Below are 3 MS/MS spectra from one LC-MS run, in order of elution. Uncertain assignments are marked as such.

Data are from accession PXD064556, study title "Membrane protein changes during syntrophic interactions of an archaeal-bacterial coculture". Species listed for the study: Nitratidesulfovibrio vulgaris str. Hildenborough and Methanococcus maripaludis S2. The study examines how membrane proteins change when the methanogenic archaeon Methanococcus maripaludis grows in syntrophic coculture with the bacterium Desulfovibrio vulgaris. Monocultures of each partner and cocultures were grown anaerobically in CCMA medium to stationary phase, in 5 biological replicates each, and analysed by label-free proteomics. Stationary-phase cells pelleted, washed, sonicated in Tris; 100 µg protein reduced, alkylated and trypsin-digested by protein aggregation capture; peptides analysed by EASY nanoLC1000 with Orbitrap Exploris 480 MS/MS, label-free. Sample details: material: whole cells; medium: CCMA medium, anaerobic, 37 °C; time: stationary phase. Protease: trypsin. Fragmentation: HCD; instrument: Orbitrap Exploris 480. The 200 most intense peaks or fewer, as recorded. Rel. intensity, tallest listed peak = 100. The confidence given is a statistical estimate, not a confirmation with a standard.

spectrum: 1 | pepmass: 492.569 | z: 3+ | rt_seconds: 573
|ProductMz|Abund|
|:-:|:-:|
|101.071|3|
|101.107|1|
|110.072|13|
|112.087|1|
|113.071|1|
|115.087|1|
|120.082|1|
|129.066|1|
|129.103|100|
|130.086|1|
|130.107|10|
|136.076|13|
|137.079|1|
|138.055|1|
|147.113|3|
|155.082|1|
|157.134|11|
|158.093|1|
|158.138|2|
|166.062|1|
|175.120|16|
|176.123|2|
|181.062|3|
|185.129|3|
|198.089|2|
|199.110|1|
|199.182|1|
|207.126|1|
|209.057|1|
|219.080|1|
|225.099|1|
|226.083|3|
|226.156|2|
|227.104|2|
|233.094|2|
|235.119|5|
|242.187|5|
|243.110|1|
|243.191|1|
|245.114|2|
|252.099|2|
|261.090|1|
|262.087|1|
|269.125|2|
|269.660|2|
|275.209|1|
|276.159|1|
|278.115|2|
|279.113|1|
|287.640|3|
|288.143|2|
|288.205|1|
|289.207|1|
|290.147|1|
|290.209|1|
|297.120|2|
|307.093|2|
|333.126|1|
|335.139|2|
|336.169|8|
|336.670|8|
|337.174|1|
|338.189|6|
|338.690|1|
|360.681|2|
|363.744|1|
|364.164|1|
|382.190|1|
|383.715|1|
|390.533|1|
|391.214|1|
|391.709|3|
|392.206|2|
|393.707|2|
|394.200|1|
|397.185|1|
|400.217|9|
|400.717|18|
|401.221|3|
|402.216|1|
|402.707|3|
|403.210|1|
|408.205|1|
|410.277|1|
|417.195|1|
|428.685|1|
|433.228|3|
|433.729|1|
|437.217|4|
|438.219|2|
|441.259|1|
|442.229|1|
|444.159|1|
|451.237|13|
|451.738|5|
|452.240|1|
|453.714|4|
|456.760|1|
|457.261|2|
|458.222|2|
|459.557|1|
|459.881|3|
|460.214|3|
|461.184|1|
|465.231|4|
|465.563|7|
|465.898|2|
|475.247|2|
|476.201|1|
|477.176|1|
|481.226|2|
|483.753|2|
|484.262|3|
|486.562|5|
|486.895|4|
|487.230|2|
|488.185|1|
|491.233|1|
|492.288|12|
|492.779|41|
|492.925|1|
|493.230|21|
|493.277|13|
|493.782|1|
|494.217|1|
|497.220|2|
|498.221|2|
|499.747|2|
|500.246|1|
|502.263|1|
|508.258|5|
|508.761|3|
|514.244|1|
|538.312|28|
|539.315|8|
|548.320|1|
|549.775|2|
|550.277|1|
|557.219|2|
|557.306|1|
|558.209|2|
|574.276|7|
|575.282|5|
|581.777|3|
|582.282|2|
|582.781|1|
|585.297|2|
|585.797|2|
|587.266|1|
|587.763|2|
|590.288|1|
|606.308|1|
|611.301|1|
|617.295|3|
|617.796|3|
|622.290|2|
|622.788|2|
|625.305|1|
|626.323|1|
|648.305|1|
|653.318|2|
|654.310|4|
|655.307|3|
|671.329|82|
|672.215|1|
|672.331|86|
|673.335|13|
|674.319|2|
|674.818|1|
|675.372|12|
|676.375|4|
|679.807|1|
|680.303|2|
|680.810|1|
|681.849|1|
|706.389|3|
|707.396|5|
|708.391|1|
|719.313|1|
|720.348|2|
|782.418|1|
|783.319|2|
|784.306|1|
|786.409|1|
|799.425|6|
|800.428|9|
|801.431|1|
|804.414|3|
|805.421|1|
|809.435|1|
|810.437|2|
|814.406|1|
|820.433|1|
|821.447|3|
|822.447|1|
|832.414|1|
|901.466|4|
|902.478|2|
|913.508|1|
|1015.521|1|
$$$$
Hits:
1) QNAM(ox)NPEHPH(ox)IR	uncertain, 60%
2) QNAM(ox)NPEHP(ox)HIR	outside chance, 15%
The site of the modification is ambiguous.
Fragment annotation (first sequence):
101.071 → a_1
110.072 → immonium H
112.087 → immonium R-NH3
158.093 → y_1-NH3
175.120 → y_1
176.123 → y_1 isotope
225.099 → b_2-H2O
226.083 → b_2-NH3
243.110 → b_2
269.660 → y_4^2
288.205 → y_2
297.120 → b_3-NH3
333.126 → int. NAM(ox)
338.189 → y_5^2
338.690 → y_5^2 isotope
364.164 → int. PEH
393.707 → y_6-H2O^2
394.200 → y_6-NH3^2
397.185 → b_4-CH4SO
402.707 → y_6^2
403.210 → y_6^2 isotope
441.259 → y_3
442.229 → y_7-H2O^2
444.159 → b_4-NH3
451.237 → y_7^2
451.738 → y_7^2 isotope
452.240 → y_7^2 2nd isotope
461.184 → b_4
486.562 → precursor-H2O^3
486.895 → precursor-H2O^3 isotope
487.230 → precursor-H2O^3 2nd isotope
488.185 → int. M(ox)NPE
499.747 → y_8-NH3^2
500.246 → y_8-NH3^2 isotope
508.258 → y_8^2
508.761 → y_8^2 isotope
538.312 → y_4
539.315 → y_4 isotope
549.775 → y_9-CH4SO^2
550.277 → y_9-CH4SO^2 isotope
557.219 → b_5-H2O
581.777 → y_9^2
582.282 → y_9^2 isotope
582.781 → y_9^2 2nd isotope
585.297 → y_10-CH4SO^2
585.797 → y_10-CH4SO^2 isotope
617.295 → y_10^2
617.796 → y_10^2 isotope
674.319 → y_11^2
674.818 → y_11^2 isotope
675.372 → y_5
676.375 → y_5 isotope
783.319 → b_7-H2O
784.306 → b_7-NH3
786.409 → y_6-H2O
804.414 → y_6
805.421 → y_6 isotope
901.466 → y_7
1015.521 → y_8

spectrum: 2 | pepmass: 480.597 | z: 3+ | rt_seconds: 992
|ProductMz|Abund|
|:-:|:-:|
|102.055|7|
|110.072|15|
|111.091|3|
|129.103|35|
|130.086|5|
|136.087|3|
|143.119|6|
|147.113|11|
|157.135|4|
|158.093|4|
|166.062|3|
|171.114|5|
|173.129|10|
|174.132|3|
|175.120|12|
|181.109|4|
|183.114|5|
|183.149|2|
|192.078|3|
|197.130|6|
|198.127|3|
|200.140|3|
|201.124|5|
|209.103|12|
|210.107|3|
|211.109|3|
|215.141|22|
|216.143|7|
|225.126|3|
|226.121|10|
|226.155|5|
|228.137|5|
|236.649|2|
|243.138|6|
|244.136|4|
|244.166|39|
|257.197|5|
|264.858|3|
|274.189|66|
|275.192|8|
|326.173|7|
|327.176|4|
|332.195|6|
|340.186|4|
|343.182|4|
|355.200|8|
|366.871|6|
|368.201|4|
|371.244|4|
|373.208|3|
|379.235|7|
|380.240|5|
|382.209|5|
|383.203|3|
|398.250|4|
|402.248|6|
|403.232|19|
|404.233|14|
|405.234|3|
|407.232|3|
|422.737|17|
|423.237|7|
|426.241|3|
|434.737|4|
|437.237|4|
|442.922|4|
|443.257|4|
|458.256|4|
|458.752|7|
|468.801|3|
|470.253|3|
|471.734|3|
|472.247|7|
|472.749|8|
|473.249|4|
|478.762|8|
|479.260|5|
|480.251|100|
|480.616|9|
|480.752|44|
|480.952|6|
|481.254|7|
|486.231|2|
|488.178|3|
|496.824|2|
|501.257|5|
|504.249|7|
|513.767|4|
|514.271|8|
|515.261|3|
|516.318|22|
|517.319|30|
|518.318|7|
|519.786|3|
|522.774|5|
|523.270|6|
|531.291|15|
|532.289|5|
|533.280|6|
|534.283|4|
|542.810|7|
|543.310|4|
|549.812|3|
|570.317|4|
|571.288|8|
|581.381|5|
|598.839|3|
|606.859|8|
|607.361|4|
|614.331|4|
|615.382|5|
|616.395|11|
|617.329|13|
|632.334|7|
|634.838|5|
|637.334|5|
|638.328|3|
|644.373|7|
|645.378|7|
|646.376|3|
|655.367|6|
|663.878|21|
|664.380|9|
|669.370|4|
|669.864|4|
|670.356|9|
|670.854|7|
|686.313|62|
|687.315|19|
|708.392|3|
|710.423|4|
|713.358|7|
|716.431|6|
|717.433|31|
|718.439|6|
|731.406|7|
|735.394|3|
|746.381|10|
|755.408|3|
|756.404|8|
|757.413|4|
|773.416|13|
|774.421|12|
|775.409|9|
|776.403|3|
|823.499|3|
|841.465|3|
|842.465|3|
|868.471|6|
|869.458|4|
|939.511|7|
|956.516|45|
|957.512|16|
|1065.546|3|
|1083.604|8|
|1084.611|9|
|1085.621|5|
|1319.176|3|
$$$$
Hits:
1) VAETVAHVVTEGAR with an M+1 precursor	probable, 90%
Matched intensity: 9%; Species: Nitratidesulfovibrio vulgaris
Fragment annotation:
102.055 → immonium E
110.072 → immonium H
143.119 → a_2
158.093 → y_1-NH3
171.114 → b_2
175.120 → y_1
434.737 → y_8^2
470.253 → y_9^2
515.261 → y_5-H2O
519.786 → y_10^2
570.317 → y_11^2
614.331 → y_6-H2O
632.334 → y_6
634.838 → y_12^2
670.356 → y_13^2
670.854 → y_13^2 isotope
731.406 → y_7
868.471 → y_8
939.511 → y_9

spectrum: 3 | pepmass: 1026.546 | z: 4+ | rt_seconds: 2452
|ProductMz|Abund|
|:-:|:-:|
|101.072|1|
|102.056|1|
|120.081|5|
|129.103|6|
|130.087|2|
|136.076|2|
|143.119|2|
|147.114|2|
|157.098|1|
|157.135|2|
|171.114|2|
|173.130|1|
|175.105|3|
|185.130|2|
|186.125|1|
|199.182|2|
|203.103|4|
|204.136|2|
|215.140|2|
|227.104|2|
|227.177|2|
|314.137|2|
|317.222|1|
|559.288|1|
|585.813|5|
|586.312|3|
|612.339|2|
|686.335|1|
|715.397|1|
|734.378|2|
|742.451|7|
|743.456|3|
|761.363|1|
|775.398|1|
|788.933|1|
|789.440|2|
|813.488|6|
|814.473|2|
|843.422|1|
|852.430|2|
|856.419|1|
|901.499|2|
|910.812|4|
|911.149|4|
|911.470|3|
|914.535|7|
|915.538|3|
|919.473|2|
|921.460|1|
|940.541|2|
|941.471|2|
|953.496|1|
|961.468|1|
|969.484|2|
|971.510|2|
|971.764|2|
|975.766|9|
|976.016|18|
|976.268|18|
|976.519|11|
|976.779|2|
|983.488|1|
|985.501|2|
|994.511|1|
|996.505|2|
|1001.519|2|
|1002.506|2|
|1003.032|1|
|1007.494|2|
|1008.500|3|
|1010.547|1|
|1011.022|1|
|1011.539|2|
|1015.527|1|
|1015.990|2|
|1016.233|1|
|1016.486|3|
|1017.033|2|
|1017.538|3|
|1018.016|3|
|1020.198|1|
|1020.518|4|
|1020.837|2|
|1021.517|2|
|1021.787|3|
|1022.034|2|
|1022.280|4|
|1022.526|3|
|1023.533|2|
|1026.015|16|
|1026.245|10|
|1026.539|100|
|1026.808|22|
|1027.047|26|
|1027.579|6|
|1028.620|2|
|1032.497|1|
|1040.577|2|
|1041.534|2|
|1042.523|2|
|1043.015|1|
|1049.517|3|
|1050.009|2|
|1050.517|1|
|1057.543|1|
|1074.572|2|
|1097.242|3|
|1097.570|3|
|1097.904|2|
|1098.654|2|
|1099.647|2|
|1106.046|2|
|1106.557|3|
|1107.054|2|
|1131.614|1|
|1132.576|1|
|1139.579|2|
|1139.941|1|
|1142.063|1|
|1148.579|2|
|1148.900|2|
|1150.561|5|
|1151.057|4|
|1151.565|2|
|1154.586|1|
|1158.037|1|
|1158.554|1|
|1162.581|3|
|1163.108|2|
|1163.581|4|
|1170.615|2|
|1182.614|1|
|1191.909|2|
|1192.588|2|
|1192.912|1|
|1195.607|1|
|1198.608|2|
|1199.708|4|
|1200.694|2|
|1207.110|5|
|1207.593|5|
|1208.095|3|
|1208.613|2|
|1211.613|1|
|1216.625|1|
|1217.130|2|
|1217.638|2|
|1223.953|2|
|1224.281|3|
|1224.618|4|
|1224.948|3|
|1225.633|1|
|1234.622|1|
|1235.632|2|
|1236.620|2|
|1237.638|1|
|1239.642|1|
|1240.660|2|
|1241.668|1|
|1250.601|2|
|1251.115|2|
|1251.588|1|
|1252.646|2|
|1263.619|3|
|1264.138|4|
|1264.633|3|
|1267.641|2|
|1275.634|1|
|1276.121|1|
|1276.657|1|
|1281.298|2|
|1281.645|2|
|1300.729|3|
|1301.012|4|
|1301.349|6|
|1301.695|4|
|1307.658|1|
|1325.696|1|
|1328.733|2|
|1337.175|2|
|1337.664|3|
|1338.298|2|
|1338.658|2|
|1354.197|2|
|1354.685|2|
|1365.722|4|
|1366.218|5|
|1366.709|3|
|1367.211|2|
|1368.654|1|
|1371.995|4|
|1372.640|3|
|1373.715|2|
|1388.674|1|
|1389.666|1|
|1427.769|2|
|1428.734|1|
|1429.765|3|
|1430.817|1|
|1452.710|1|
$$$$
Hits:
1) TTPEGSIKPFEGKPEAGDLESELLFTETALTAPKEALGK with an M+1 precursor	secure, 99%
Matched intensity: 33%; Species: Nitratidesulfovibrio vulgaris
Fragment annotation:
102.056 → immonium E
120.081 → immonium F
129.103 → y_1-H2O
130.087 → y_1-NH3
147.114 → y_1
175.105 → a_2
186.125 → y_2-H2O
203.103 → b_2
204.136 → y_2
317.222 → y_3
559.288 → int. PFEGK
612.339 → int. PEGSIK
686.335 → b_7
715.397 → y_14^2
742.451 → y_7
743.456 → y_7 isotope
788.933 → y_15^2
789.440 → y_15^2 isotope
813.488 → y_8
910.812 → y_26^3
911.149 → y_26^3 isotope
911.470 → b_9
914.535 → y_9
915.538 → y_9 isotope
921.460 → b_18^2
953.496 → y_27^3
969.484 → b_19-NH3^2
975.766 → y_37^4
976.016 → y_37^4 isotope
976.268 → y_37^4 2nd isotope
976.519 → y_37^4 3rd isotope
1015.527 → y_29^3
1021.787 → precursor-H2O^4
1022.034 → precursor-NH3^4
1022.280 → precursor-NH3^4 isotope
1022.526 → precursor-NH3^4 2nd isotope
1041.534 → b_10-NH3
1042.523 → b_20^2
1043.015 → b_20^2 isotope
1074.572 → y_20^2
1097.242 → b_31^3
1097.570 → b_31^3 isotope
1097.904 → b_31^3 2nd isotope
1098.654 → y_11
1139.579 → y_32^3
1142.063 → b_22-NH3^2
1150.561 → b_22^2
1151.057 → b_22^2 isotope
1151.565 → b_22^2 2nd isotope
1198.608 → b_23-NH3^2
1199.708 → y_12
1207.110 → b_23^2
1208.613 → y_23-NH3^2
1252.646 → y_24^2
1263.619 → b_24^2
1328.733 → y_13
1337.175 → b_25^2
1365.722 → y_26^2
1366.218 → y_26^2 isotope
1366.709 → y_26^2 2nd isotope
1367.211 → y_26^2 3rd isotope
1429.765 → y_14